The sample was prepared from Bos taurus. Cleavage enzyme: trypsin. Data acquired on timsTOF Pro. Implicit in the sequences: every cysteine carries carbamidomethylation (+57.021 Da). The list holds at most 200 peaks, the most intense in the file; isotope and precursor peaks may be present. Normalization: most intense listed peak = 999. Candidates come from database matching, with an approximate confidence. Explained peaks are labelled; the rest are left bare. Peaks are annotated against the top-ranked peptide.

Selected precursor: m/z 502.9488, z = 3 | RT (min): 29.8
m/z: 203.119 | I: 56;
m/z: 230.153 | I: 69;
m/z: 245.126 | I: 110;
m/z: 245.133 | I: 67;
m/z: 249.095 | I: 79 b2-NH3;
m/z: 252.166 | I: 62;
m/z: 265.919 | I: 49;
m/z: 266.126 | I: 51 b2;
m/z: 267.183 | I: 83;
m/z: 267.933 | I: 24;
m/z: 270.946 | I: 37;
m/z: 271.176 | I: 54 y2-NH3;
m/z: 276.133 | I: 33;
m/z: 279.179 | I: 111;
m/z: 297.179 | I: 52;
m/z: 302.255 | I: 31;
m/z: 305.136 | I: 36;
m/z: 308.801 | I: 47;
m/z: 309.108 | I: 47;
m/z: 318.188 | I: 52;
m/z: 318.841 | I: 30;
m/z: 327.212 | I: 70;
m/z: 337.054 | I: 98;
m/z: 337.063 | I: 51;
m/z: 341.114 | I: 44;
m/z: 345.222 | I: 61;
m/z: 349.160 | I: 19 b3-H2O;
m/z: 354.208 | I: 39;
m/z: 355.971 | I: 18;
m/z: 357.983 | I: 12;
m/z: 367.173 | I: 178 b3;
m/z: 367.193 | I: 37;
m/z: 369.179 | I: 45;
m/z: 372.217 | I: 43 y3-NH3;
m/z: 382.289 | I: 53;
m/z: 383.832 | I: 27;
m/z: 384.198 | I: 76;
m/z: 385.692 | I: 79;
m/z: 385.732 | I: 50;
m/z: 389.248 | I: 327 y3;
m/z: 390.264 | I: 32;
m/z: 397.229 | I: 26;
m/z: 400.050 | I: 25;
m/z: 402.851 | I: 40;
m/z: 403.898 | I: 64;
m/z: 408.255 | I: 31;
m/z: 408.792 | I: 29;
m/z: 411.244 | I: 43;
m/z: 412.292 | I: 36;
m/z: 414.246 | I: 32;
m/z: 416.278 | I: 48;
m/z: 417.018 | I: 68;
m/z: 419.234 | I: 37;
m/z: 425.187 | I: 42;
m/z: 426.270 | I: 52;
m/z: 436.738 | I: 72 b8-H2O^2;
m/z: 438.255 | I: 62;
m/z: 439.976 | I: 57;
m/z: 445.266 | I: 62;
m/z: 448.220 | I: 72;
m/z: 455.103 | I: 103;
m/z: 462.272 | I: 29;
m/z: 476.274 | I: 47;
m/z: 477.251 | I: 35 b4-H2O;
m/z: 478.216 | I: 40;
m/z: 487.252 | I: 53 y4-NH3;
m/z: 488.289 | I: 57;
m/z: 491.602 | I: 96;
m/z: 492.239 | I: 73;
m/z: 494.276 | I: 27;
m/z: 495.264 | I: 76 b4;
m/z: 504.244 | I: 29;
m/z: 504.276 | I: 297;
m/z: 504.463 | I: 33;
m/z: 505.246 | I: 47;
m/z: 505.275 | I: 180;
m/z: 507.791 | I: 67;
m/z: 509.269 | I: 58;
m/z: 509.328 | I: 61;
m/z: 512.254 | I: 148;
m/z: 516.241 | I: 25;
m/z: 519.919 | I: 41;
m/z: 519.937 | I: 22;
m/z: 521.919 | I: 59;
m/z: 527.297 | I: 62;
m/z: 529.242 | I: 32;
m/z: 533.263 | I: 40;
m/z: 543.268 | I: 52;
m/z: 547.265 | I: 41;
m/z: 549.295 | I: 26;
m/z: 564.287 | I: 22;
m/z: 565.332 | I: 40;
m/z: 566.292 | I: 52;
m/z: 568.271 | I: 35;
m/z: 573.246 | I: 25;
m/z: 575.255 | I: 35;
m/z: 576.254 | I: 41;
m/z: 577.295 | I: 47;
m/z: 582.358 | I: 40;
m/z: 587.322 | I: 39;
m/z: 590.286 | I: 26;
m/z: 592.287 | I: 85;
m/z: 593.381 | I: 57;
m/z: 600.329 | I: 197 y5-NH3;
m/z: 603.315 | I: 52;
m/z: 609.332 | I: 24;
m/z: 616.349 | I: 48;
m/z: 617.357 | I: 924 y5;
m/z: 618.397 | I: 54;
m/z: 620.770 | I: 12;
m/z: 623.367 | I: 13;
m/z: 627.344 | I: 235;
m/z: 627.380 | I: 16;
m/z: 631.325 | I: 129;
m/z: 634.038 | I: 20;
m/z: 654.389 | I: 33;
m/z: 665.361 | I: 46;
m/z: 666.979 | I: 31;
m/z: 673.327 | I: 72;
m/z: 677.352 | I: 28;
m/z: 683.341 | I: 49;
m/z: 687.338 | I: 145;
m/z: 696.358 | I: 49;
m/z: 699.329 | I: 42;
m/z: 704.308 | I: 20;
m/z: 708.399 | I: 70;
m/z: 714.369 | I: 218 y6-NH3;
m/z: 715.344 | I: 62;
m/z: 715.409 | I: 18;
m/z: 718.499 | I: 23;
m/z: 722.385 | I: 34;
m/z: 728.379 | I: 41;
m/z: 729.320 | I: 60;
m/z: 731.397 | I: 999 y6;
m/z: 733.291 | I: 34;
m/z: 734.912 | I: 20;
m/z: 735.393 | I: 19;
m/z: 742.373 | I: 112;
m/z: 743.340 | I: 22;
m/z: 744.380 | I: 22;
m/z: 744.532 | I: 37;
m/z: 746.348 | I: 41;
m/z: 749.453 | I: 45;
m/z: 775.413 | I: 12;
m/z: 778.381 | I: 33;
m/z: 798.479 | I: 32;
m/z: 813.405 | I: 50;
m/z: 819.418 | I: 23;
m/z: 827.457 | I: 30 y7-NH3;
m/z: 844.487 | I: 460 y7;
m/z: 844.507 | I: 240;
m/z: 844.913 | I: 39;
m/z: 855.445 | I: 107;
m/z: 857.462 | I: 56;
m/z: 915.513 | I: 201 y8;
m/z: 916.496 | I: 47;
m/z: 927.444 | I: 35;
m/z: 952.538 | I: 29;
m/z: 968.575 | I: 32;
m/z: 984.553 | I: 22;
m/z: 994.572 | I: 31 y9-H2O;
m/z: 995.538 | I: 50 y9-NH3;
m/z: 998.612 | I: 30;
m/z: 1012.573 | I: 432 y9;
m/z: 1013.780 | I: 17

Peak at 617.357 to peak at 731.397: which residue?
The match is asparagine (N): gap 114.040, residue mass 114.043.

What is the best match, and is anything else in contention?
* HQTKPALNLDTLR [99%]

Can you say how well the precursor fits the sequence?
The computed m/z is 502.9511; the error is therefore -4.5 ppm.

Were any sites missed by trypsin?
No, none.

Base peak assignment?
m/z 731.397 is identified as y6, representing the last 6 residues (NLDTLR), charge 1+.

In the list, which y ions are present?
y3, y5, y6, y7, y8 and y9.